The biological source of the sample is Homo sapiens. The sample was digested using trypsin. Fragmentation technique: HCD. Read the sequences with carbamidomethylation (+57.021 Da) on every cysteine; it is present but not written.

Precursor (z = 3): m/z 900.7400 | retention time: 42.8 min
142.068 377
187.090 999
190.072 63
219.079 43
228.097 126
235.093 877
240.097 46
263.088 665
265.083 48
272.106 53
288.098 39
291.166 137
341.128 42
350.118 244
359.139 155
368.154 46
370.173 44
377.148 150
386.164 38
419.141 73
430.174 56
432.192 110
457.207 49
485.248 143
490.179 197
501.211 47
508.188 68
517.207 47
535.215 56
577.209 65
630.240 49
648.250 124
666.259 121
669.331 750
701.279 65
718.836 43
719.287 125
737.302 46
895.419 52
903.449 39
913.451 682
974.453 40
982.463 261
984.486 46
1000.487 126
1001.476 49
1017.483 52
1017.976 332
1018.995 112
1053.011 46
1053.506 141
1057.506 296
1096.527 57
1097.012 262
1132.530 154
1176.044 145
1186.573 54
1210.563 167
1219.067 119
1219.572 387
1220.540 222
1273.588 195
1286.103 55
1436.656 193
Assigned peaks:
219.08,internal MS
235.09,a(2)+
263.09,b(2)+
291.17,y(3)+
350.12,b(3)+
377.15,internal MSSA
419.14,b(4)-H2O+
485.25,y(5)+
490.18,b(5)-H2O+
508.19,b(5)+
577.21,b(6)-H2O+
648.25,b(7)-H2O+
666.26,b(7)+
669.33,y(7)+
718.84,y(14)++
719.29,b(8)-H2O+
737.30,b(8)+
913.45,y(9)+
982.46,y(19)++
1000.49,y(10)+
1017.98,y(20)++
1053.51,y(21)++
1057.51,y(11)+
1097.01,y(22)++
1132.53,y(23)++
1176.04,y(24)++
1210.56,y(25)-H2O++
1219.57,y(25)++
1273.59,y(13)+
1436.66,y(14)+
Rank 1: MMSSASAAGTQQIYSQ(+0.98)GSPFPSGHSGK
Confidence in the match: firm, 99%
Runners-up: none found
Modifications: deamidation on Q16 | Calculated mass: 2699.1956 Da | Intensity explained: 67% | Backbone bonds with an ion: 15 of 26 | Taxon: Homo sapiens | Order not fixed by the main ion series: G9-I13, S15-Q16, P19-F20, P21-S22, G23-H24, S25-K27